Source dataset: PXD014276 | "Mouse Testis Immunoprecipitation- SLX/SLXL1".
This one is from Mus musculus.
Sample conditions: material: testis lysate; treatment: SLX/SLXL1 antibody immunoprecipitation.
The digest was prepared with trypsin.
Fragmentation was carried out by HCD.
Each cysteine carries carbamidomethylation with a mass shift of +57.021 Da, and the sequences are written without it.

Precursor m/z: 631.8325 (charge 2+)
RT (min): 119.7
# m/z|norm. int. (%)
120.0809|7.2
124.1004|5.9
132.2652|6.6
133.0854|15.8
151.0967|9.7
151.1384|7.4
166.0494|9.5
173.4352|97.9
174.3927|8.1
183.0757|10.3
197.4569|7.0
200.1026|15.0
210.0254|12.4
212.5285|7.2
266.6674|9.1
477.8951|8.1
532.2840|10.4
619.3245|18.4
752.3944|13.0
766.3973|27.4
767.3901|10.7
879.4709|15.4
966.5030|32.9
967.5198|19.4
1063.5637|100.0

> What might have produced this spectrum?
1. AQPSLFAEMLR, 99%

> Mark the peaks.
1063.56 is y9, 966.50 is y8, 766.40 is y6, 619.32 is y5, 879.47 is y7, 200.10 is b2, 532.28 is y9++, 183.08 is b2-NH3, 120.08 is immonium F

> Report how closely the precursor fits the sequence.
Error +1.2 ppm vs. calculated m/z 631.8317.

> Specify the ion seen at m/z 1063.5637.
m/z 1063.5637 is assigned as y9, that is, the last 9 residues (PSLFAEMLR), charge 1+.

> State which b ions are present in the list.
b2.